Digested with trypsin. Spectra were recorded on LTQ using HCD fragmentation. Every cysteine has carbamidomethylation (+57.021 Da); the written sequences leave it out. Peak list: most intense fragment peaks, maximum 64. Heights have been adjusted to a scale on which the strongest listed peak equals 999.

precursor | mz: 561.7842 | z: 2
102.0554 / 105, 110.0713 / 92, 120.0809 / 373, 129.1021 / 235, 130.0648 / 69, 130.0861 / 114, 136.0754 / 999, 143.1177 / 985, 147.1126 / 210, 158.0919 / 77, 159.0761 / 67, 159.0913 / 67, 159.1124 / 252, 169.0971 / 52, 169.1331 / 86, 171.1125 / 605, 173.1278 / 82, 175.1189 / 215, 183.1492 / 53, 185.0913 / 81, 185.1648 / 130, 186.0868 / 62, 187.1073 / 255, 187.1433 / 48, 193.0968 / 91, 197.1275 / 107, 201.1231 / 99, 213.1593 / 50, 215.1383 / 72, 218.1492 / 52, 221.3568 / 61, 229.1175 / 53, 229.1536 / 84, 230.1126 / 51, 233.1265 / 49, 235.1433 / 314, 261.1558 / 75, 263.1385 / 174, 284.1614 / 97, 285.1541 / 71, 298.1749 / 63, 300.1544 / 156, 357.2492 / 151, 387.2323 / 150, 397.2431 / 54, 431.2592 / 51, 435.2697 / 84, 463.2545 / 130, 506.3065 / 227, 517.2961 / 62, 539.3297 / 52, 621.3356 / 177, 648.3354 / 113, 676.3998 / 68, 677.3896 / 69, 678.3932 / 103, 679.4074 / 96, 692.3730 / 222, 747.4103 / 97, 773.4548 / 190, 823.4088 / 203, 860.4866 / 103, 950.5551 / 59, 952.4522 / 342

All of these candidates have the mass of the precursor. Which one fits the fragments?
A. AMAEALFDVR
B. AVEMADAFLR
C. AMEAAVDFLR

Answer: B (AVEMADAFLR).

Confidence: secure, 99%
Annotation: 102.0554 = Imm-E, 120.0809 = Imm-F, 143.1177 = a2, 158.0919 = y1-NH3, 171.1125 = b2, 175.1189 = y1, 300.1544 = b3, 435.2697 = y3, 506.3065 = y4, 621.3356 = y5, 692.3730 = y6, 823.4088 = y7, 952.4522 = y8